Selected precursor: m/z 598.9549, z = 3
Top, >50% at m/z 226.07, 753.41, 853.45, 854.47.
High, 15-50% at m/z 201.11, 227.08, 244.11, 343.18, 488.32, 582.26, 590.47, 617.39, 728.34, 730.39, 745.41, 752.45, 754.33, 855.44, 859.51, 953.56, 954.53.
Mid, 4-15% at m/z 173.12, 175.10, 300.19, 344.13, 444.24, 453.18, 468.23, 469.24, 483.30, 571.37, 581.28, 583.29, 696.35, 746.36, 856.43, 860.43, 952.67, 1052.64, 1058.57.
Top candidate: DNSSGYIAEIQEALER
Est. probability: 90%
PTMs: none
Precursor mass error: -0.2 ppm
Backbone bonds with an ion: 6 of 15
Measured neutral mass: 1793.843 Da
Stretches of unproven order: D1-S4, G5-I7, A8-I10, A13-E15
What each peak is:
* 617.39 = y5
* 745.41 = y6
* 488.32 = y4
* 728.34 = y6-NH3
* 175.10 = y1
* 696.35 = y12++
* 444.24 = b5-NH3
* 1058.57 = y9

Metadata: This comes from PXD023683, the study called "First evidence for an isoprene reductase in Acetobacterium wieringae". Recorded for this sample: organism: enrichment culture (Acetobacterium wieringae and Comamonas sp.); material: cells; medium: H2/bicarbonate minimal medium; treatment: no isoprene; time: 10 days. Enzyme used for proteolysis: trypsin. Spectra from Orbitrap Fusion Lumos, fragmentation method HCD. Low-resolution MS/MS; allow 0.5 m/z on fragment masses.